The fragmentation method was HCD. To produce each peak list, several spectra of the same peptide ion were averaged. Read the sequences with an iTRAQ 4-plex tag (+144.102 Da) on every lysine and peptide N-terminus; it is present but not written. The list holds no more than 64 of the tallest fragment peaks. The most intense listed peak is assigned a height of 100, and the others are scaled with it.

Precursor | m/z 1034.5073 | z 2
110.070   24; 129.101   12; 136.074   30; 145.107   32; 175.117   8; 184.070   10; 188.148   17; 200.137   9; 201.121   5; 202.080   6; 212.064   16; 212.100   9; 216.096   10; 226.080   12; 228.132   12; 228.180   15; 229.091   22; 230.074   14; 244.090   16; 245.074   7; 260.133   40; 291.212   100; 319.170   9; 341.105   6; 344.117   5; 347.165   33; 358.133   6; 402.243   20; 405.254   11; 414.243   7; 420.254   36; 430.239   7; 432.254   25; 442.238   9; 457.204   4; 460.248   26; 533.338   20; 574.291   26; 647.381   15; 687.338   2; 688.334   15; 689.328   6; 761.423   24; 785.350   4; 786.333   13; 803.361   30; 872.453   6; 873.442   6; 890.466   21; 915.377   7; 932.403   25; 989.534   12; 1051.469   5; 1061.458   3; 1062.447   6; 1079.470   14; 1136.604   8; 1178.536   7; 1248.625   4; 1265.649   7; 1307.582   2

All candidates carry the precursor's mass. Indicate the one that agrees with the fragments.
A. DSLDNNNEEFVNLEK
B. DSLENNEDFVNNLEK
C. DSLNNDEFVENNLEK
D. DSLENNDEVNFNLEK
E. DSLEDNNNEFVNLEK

Candidate C. The b and y ion matches total 10 for A, 10 for B, 19 for C, 10 for D and 9 for E.

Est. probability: 99%
Fragment ions:
291.212  y1
420.254  y2
533.338  y3
647.381  y4
761.423  y5
890.466  y6
989.534  y7
1136.604  y8
1265.649  y9
260.133  b1
347.165  b2
460.248  b3
574.291  b4
688.334  b5
803.361  b6
932.403  b7
1079.470  b8
1178.536  b9
1307.582  b10
402.243  y2-H2O
872.453  y6-H2O
873.442  y6-NH3
1248.625  y9-NH3
442.238  b3-H2O
785.350  b6-H2O
786.333  b6-NH3
915.377  b7-NH3
1061.458  b8-H2O
1062.447  b8-NH3
319.170  a2
432.254  a3
1051.469  a8
200.137  int LN-CO
201.121  int SL
202.080  int ND-CO
216.096  int EN-CO
226.080  int EN-H2O
228.132  int LN
229.091  int NN
230.074  int ND
244.090  int EN
245.074  int DE
344.117  int NND
358.133  int ENN
457.204  int LNND
145.107  intact tag
689.328  b5 iso1